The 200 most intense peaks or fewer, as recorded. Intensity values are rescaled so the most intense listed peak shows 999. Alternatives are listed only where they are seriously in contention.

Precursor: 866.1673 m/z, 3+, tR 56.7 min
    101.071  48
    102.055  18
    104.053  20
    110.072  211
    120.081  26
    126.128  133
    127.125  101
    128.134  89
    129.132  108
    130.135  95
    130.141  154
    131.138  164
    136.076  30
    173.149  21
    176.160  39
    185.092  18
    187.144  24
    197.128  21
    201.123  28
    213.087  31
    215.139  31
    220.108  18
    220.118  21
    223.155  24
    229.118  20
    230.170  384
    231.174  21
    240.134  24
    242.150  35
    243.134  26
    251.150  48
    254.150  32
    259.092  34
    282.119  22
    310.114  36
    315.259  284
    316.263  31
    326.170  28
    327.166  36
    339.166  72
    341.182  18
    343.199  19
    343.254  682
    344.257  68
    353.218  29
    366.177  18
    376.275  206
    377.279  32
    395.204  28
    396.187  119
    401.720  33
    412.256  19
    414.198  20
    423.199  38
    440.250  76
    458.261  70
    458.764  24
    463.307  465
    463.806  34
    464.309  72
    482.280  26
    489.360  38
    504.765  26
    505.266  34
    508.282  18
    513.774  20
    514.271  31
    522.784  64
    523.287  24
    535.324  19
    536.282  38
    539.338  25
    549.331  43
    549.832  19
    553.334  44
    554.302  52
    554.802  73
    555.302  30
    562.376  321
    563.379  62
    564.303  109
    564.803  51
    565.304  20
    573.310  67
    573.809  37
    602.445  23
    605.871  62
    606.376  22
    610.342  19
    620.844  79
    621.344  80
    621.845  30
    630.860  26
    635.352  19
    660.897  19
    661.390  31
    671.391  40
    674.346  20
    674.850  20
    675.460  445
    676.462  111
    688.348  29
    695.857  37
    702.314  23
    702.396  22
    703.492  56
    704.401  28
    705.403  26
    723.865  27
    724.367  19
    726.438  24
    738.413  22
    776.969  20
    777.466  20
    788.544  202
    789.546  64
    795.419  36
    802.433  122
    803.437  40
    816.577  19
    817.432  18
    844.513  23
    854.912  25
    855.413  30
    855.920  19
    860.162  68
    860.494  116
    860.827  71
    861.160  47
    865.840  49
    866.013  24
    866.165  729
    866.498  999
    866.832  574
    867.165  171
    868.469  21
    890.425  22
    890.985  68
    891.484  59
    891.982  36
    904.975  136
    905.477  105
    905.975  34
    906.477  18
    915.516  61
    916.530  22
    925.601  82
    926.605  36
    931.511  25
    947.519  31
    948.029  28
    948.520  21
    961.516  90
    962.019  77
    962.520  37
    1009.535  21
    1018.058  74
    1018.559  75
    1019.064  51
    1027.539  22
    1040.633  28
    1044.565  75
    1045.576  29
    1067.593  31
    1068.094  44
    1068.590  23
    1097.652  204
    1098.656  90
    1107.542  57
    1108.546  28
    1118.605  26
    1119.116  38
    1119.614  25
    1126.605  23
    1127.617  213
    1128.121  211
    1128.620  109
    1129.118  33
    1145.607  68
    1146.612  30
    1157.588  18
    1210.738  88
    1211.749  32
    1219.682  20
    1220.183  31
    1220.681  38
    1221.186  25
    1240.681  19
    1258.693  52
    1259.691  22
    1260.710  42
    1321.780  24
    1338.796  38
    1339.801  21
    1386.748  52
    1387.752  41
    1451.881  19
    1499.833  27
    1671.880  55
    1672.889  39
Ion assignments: 101.07 = imm(Q) | 102.06 = imm(E) | 104.05 = imm(M) | 110.07 = imm(H) | 126.13 = tag reporter | 127.13 = tag reporter | 128.13 = tag reporter | 129.13 = tag reporter | 130.14 = tag reporter | 130.14 = tag reporter | 131.14 = tag reporter | 185.09 = internal PS | 187.14 = internal TL-CO | 197.13 = internal TL-H2O | 215.14 = internal TL | 223.16 = y2-H2O(2+) | 230.17 = cleaved tag | 231.17 = cleaved tag iso1 | 242.15 = internal LQ | 243.13 = internal LE | 251.15 = internal HL | 310.11 = internal GDH | 315.26 = a1 | 316.26 = a1 iso1 | 343.20 = internal TLQ | 343.25 = b1 | 344.26 = b1 iso1 | 366.18 = internal DHL | 376.28 = y1 | 377.28 = y1 iso1 | 412.26 = internal LQIG | 414.20 = internal QIGD | 423.20 = internal IGDH | 463.31 = y2 | 464.31 = y2 iso1 | 549.33 = y8(2+) | 549.83 = y8(2+) iso1 | 562.38 = y3 | 563.38 = y3 iso1 | 605.87 = y9(2+) | 606.38 = y9(2+) iso1 | 660.90 = y10-H2O(2+) | 661.39 = y10-NH3(2+) | 671.39 = b5 | 675.46 = y4 | 676.46 = y4 iso1 | 726.44 = y11(2+) | 776.97 = y12(2+) | 777.47 = y12(2+) iso1 | 788.54 = y5 | 789.55 = y5 iso1 | 802.43 = b6 | 803.44 = b6 iso1 | 860.16 = parent-H2O(3+) | 860.49 = parent-H2O(3+) iso1 | 860.83 = parent-H2O(3+) iso2 | 861.16 = parent-H2O(3+) iso3 | 866.17 = parent(3+) | 866.50 = parent(3+) iso1 | 866.83 = parent(3+) iso2 | 867.17 = parent(3+) iso3 | 904.98 = b15(2+) | 905.48 = b15(2+) iso1 | 905.98 = b15(2+) iso2 | 906.48 = b15(2+) iso3 | 915.52 = b7 | 925.60 = y6 | 926.61 = y6 iso1 | 961.52 = b16(2+) | 962.02 = b16(2+) iso1 | 962.52 = b16(2+) iso2 | 1009.54 = b17-NH3(2+) | 1018.06 = b17(2+) | 1018.56 = b17(2+) iso1 | 1019.06 = b17(2+) iso2 | 1040.63 = y7 | 1044.57 = b8 | 1045.58 = b8 iso1 | 1067.59 = b18(2+) | 1068.09 = b18(2+) iso1 | 1068.59 = b18(2+) iso2 | 1097.65 = y8 | 1098.66 = y8 iso1 | 1118.61 = y19-H2O(2+) | 1119.12 = y19-H2O(2+) iso1 | 1119.61 = y19-H2O(2+) iso2 | 1127.62 = y19(2+) | 1128.12 = y19(2+) iso1 | 1128.62 = y19(2+) iso2 | 1129.12 = y19(2+) iso3 | 1145.61 = b9 | 1146.61 = b9 iso1 | 1210.74 = y9 | 1211.75 = y9 iso1 | 1240.68 = b10-H2O | 1258.69 = b10 | 1259.69 = b10 iso1 | 1338.80 = y10 | 1339.80 = y10 iso1 | 1386.75 = b11 | 1387.75 = b11 iso1 | 1451.88 = y11 | 1499.83 = b12 | 1671.88 = b14 | 1672.89 = b14 iso1
ID: (tmt)-IPSGSMLETLQIGDHLLVSK(tmt)
Match confidence: almost certain
Modified residues: a TMT 6/10/11-plex tag on the N-terminus and a TMT 6/10/11-plex tag on K20 | Calculated monoisotopic mass: 2595.4712 Da | Intensity explained: 77% | Source protein: Signal peptidase I (lepB, A0A6P1ZBY3) | Measured neutral mass: 2595.480 Da | Residues whose order the peaks leave open: P2-S5

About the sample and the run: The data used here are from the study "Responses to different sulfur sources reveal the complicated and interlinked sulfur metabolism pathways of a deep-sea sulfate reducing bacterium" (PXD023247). Sample species: Oceanidesulfovibrio marinus. Experimental condition: run type: fraction series; strain: CS1; material: cells. Proteins were subjected to digestion with trypsin. MS instrument: Q Exactive Plus | fragmentation: HCD.